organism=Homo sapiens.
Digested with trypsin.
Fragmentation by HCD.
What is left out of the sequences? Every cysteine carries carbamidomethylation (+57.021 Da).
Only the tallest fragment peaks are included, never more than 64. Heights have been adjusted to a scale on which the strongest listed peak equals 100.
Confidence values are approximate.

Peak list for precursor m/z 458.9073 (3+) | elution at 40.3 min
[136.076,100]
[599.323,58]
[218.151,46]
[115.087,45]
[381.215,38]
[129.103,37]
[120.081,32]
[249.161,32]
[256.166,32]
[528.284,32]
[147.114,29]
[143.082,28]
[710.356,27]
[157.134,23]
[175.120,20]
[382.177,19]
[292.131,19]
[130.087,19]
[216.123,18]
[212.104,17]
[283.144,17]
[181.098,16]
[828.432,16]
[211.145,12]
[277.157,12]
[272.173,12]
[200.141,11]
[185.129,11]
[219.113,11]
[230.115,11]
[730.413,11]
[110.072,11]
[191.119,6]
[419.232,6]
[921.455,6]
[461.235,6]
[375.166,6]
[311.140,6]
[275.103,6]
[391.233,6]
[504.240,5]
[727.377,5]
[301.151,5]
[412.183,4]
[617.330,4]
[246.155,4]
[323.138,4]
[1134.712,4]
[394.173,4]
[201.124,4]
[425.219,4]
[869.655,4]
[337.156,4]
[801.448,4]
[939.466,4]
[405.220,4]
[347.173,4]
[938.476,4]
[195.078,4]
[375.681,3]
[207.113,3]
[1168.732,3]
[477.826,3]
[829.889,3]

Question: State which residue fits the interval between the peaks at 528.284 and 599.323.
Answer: They sit 71.039 apart, and that matches alanine (A) (residue mass 71.037).

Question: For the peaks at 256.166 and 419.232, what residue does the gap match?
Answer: A gap of 163.066 fits tyrosine (Y), residue mass 163.063.

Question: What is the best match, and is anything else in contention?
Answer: AAIYQTQAFYAK (prob. 99%)

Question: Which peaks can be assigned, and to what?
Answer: 115.09 a2+; 120.08 imm. F; 129.10 y1-H2O+; 130.09 y1-NH3+; 136.08 imm. Y; 143.08 b2+; 147.11 y1+; 157.13 int. AI-CO; 185.13 int. AI; 191.12 int. AF-CO; 200.14 y2-H2O+; 201.12 y2-NH3+; 212.10 int. QT-H2O; 218.15 y2+; 219.11 int. AF; 230.12 int. QT; 249.16 int. IY-CO; 256.17 b3+; 277.16 int. IY; 283.14 int. FY-CO; 292.13 int. YQ; 301.15 int. TQA; 311.14 int. FY; 347.17 int. QAF; 381.22 y3+; 382.18 int. AFY; 391.23 a4+; 419.23 b4+; 528.28 y4+; 599.32 y5+; 710.36 y6-NH3+; 727.38 y6+; 828.43 y7+; 938.48 y8-H2O+; 939.47 y8-NH3+

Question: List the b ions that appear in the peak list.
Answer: b2, b3 and b4.